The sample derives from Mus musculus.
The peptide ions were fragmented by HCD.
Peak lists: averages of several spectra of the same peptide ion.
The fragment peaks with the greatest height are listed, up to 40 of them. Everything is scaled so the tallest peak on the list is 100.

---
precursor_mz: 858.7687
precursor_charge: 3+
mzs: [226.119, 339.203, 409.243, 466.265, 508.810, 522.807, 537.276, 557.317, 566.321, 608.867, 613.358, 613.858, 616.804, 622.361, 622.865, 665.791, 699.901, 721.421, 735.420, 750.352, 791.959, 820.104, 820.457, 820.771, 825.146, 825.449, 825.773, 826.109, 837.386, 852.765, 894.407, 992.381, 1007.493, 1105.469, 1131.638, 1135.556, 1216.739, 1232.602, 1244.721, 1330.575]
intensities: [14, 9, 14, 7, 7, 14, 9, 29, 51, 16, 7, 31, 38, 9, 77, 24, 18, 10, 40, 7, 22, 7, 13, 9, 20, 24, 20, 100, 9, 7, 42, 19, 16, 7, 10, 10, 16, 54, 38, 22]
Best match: [+144.1021]-RK[+144.1021]EDNLSLPGAIGSSGS[+79.9663]FSQR
Match probability: 60%
Runners-up: [+144.1021]-RK[+144.1021]EDNLSLPGAIGSS[+79.9663]GSFSQR - 25%; [+144.1021]-RK[+144.1021]EDNLSLPGAIGSSGSFS[+79.9663]QR - 5%
From protein: FYVE, RhoGEF and PH domain-containing protein 5 (Fgd5, Q80UZ0)
Organism: Mus musculus
Ions assigned (top candidate): 226.119 internal-PGA, 339.203 internal-LPGA, 409.243 b4++, 466.265 b5++, 522.807 b6++, 537.276 y4, 557.317 b7-H2O++, 566.321 b7++, 613.858 b8-H2O++, 616.804 y13-H3PO4++, 622.865 b8++, 665.791 y13++, 699.901 b10++, 735.420 b11++, 750.352 y7-H3PO4, 791.959 b12++, 826.109 precursor-H3PO4+++, 837.386 y8-H3PO4, 852.765 precursor-H2O+++, 894.407 y9-H3PO4, 992.381 y9, 1007.493 y10-H3PO4, 1105.469 y10, 1131.638 b7, 1135.556 y12-H3PO4, 1216.739 a8, 1232.602 y13-H3PO4, 1244.721 b8, 1330.575 y13